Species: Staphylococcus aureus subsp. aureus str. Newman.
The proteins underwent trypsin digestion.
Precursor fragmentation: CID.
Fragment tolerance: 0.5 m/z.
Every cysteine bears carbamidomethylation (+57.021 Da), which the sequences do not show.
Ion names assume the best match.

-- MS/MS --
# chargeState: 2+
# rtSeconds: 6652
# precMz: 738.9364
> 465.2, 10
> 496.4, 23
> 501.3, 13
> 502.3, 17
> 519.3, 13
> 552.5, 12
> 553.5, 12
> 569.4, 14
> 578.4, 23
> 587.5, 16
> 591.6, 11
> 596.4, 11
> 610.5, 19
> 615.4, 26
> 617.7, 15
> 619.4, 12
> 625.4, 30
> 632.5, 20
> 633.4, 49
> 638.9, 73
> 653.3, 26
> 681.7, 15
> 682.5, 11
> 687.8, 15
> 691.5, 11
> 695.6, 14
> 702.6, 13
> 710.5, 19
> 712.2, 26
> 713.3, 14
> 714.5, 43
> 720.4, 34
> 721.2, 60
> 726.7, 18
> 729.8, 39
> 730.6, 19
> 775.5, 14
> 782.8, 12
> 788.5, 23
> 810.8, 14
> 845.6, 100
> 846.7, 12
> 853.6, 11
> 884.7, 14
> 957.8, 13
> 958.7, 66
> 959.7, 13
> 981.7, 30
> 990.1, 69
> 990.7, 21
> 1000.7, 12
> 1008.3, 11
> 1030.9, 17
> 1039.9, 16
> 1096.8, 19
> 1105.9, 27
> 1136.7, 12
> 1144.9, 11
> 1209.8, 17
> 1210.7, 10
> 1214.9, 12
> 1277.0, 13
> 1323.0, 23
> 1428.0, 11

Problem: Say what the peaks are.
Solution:
m/z 496.4: y4+
m/z 501.3: b5-H2O+
m/z 502.3: b5-NH3+
m/z 519.3: b5+
m/z 553.5: y9++
m/z 610.5: y10++
m/z 615.4: b6-NH3+ or y5-H2O+
m/z 632.5: b6+
m/z 633.4: y5+
m/z 638.9: y11++
m/z 695.6: y12++
m/z 729.8: precursor-H2O++
m/z 845.6: y7+
m/z 846.7: y7+ isotope
m/z 958.7: y8+
m/z 959.7: y8+ isotope
m/z 981.7: b9+
m/z 1096.8: b10+
m/z 1105.9: y9+
m/z 1209.8: b11+
m/z 1210.7: b11+ isotope
m/z 1277.0: y11+
m/z 1323.0: b12+

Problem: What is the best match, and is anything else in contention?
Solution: SLGNFILVHDIIK[Label:13C(6)15N(2)] [0.99]

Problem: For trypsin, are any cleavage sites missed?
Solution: Missed cleavages: none.

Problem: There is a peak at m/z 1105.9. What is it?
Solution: It is y9+ at m/z 1105.9: the last 9 residues (FILVHDIIK), charge 1+.

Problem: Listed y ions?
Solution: y4, y5, y7, y8, y9, y10, y11 and y12.